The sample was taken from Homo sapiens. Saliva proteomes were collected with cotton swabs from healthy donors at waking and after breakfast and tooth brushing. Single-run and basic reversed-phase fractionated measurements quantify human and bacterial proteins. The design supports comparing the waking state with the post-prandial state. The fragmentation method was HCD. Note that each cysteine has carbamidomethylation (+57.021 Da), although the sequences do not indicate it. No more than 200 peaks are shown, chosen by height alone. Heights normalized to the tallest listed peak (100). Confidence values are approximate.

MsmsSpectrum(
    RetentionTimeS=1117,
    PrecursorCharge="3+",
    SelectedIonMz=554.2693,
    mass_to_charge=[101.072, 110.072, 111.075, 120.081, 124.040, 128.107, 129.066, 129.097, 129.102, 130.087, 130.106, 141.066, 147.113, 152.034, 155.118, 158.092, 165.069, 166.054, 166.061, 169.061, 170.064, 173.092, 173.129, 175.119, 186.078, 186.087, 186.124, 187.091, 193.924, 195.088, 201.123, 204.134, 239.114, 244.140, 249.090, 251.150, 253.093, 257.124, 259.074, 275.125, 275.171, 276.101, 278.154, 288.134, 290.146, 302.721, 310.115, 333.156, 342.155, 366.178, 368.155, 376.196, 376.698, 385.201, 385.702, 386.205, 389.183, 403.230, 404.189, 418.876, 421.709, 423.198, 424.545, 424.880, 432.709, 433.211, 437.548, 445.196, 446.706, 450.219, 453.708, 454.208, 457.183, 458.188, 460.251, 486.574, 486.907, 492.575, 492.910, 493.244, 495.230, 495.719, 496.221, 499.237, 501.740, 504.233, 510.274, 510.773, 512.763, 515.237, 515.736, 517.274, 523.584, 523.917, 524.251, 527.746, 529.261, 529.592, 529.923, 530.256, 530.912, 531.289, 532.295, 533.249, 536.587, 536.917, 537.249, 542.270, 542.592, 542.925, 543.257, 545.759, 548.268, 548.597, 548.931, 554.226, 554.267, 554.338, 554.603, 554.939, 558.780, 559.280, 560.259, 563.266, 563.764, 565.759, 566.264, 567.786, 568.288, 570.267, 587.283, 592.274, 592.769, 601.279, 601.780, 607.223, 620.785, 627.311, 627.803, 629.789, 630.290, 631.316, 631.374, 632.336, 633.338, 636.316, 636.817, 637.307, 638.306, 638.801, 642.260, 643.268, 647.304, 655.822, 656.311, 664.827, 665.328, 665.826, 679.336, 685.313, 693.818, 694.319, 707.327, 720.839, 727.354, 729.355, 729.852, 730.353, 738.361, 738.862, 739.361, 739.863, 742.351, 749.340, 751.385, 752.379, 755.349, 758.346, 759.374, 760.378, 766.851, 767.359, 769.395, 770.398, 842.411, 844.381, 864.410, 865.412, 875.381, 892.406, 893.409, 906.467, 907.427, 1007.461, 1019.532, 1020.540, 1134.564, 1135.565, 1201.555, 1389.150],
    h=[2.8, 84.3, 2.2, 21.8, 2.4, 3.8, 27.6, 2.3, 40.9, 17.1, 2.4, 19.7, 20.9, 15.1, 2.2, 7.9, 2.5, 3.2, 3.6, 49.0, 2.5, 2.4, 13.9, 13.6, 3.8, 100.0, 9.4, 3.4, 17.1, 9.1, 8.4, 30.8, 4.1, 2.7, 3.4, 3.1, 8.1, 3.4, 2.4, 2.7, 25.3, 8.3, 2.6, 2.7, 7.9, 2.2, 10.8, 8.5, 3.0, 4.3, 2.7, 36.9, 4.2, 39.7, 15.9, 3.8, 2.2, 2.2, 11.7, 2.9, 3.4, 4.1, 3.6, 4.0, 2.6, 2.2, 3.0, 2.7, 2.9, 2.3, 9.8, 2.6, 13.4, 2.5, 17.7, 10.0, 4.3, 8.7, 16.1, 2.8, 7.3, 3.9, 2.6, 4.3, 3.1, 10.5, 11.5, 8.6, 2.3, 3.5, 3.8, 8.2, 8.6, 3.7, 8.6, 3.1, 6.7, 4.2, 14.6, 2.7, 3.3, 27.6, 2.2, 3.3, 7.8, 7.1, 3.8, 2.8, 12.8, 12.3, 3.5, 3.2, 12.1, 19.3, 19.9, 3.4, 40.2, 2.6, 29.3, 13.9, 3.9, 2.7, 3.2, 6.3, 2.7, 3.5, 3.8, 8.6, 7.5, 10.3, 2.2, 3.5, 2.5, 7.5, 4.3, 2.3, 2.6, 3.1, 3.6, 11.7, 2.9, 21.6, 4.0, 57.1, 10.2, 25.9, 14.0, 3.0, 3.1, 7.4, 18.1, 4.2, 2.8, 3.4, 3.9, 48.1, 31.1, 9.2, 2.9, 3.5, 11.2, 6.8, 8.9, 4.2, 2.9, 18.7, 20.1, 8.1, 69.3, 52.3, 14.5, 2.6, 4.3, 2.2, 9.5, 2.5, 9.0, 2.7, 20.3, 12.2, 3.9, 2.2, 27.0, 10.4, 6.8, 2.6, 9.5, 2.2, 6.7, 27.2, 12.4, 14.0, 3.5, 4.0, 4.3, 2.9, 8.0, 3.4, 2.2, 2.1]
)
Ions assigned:
* 147.113 = y1
* 204.134 = y2
* 275.171 = y3
* 403.230 = y4
* 460.251 = y5
* 531.289 = y6
* 632.336 = y7
* 769.395 = y8
* 385.201 = y8^2
* 1019.532 = y10
* 510.274 = y10^2
* 1134.564 = y11
* 567.786 = y11^2
* 636.316 = y12^2
* 664.827 = y13^2
* 738.361 = y14^2
* 492.575 = y14^3
* 186.087 = b2
* 333.156 = b3
* 642.260 = b6
* 755.349 = b7
* 892.406 = b8
* 446.706 = b8^2
* 515.237 = b9^2
* 565.759 = b10^2
* 1201.555 = b11
* 601.279 = b11^2
* 629.789 = b12^2
* 693.818 = b13^2
* 129.102 = y1-H2O
* 130.087 = y1-NH3
* 186.124 = y2-H2O
* 751.385 = y8-H2O
* 376.196 = y8-H2O^2
* 558.780 = y11-H2O^2
* 627.311 = y12-H2O^2
* 627.803 = y12-NH3^2
* 655.822 = y13-H2O^2
* 656.311 = y13-NH3^2
* 729.355 = y14-H2O^2
* 729.852 = y14-NH3^2
* 169.061 = b2-NH3
* 875.381 = b8-NH3
* 592.274 = b11-H2O^2
* 620.785 = b12-H2O^2
* 749.340 = b15-NH3^2
* 158.092 = a2
* 727.354 = a7
* 864.410 = a8
* 548.268 = p-H2O^3
* 548.597 = p-NH3^3
* 554.267 = p^3
* 129.066 = internal AG
* 173.092 = internal TA
* 195.088 = internal GH
* 239.114 = internal HT
* 251.150 = internal IH
* 253.093 = internal HD
* 257.124 = internal AGQ
* 275.125 = internal HH
* 310.115 = internal GHD
* 342.155 = internal FGH
* 366.178 = internal HDI
* 423.198 = internal GHDI
* 457.183 = internal FGHD
* 101.072 = imm. Q
* 110.072 = imm. H
* 120.081 = imm. F
* 111.075 = imm. H isotope
* 130.106 = y1-H2O isotope
* 170.064 = b2-NH3 isotope
* 187.091 = b2 isotope
* 376.698 = y8-H2O^2 isotope
* 385.702 = y8^2 isotope
* 386.205 = y8^2 2nd isotope
* 458.188 = internal FGHD isotope
* 510.773 = y10^2 isotope
* 515.736 = b9^2 isotope
* 532.295 = y6 isotope
* 548.931 = p-NH3^3 isotope
* 554.603 = p^3 isotope
* 554.939 = p^3 2nd isotope
* 559.280 = y11-H2O^2 isotope
* 566.264 = b10^2 isotope
* 568.288 = y11^2 isotope
* 601.780 = b11^2 isotope
* 630.290 = b12^2 isotope
* 633.338 = y7 isotope
* 636.817 = y12^2 isotope
* 643.268 = b6 isotope
* 665.328 = y13^2 isotope
* 665.826 = y13^2 2nd isotope
* 694.319 = b13^2 isotope
* 730.353 = y14-NH3^2 isotope
* 738.862 = y14^2 isotope
* 739.361 = y14^2 2nd isotope
* 739.863 = y14^2 3rd isotope
* 770.398 = y8 isotope
* 865.412 = a8 isotope
* 893.409 = b8 isotope
* 1020.540 = y10 isotope
* 1135.565 = y11 isotope
Sequences that fit:
- GQFGHDIHHTAGQAGK	high, 99%
Modifications: none
Molecular formula: C71H105N25O22
Error: -0.3 ppm
Bonds covered: 14 of 15
Source protein: Suprabasin (SBSN, Q6UWP8)
Location: 420-435
Species: Homo sapiens
Stretches of unproven order: G1-Q2